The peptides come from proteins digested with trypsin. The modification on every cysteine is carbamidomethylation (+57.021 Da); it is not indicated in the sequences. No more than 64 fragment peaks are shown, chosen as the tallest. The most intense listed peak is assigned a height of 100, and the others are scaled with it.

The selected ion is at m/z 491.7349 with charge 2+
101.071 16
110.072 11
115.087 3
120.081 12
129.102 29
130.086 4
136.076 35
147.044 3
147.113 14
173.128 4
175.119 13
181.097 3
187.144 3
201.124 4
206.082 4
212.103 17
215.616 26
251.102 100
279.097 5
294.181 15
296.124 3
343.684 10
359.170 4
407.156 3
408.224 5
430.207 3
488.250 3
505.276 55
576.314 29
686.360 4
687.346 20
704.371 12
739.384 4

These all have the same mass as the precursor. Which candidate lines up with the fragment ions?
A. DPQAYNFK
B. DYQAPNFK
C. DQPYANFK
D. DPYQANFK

Best fit: B
Totals of matched b and y ions: 3 for A, 8 for B, 4 for C and 3 for D.

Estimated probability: 99%
Identified fragments: {"a2": 251.102, "y4": 505.276, "imm. Y": 136.076, "y5": 576.314, "y1-H2O": 129.102, "y6-NH3": 687.346, "internal-PN": 212.103, "imm. Q": 101.071, "y2": 294.181, "y1": 147.113, "y6": 704.371, "imm. F": 120.081, "b2": 279.097, "y3": 408.224, "y1-NH3": 130.086, "internal-PNF": 359.170, "y4-NH3": 488.250, "internal-APNF": 430.207, "b3": 407.156}